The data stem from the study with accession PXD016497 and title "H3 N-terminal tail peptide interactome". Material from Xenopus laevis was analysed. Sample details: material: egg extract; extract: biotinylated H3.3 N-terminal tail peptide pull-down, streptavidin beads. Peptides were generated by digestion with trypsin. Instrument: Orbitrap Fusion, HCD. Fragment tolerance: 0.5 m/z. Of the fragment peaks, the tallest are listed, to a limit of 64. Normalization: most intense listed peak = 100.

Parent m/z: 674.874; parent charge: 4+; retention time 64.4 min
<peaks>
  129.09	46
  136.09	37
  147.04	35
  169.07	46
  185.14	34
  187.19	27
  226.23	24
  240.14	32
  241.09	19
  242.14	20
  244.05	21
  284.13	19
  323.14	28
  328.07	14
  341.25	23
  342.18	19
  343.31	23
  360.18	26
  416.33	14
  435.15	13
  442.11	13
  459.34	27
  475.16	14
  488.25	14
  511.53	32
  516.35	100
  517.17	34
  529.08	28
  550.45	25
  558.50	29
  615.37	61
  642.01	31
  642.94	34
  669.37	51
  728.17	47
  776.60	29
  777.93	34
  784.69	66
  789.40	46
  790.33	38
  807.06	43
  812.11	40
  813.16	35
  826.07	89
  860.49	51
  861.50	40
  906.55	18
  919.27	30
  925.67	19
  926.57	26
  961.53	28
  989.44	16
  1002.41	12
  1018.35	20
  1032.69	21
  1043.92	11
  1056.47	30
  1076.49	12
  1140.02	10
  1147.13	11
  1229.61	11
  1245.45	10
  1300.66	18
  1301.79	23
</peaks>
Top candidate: KDKYSLPGNLLAPGVSPVASSVGVGQR
Confidence: 0.99
Could also be: none
Modifications: none; Chemical formula: C119H198N34O37; Backbone bonds with an ion: 12 of 26; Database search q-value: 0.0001; Protein match: Transcription factor Sox-3-A (sox3-a, P55863); Residues: 121-147; Order not shown by the fragments: K1-D2, K3-L11, P13-G14, P17-V18, G25-R27
Assigned peaks: 136.09 immonium Y | 244.05 b2 | 360.18 y3 | 459.34 y4 | 516.35 y5 | 517.17 y5 M+1 | 529.08 y11(2+) | 615.37 y6 | 728.17 b14(2+) | 777.93 b15(2+) | 789.40 y8 | 812.11 b16-18(2+) | 860.49 y9 | 919.27 b18(2+) | 1032.69 b21-18(2+) | 1056.47 y11 | 1229.61 b11 | 1300.66 b12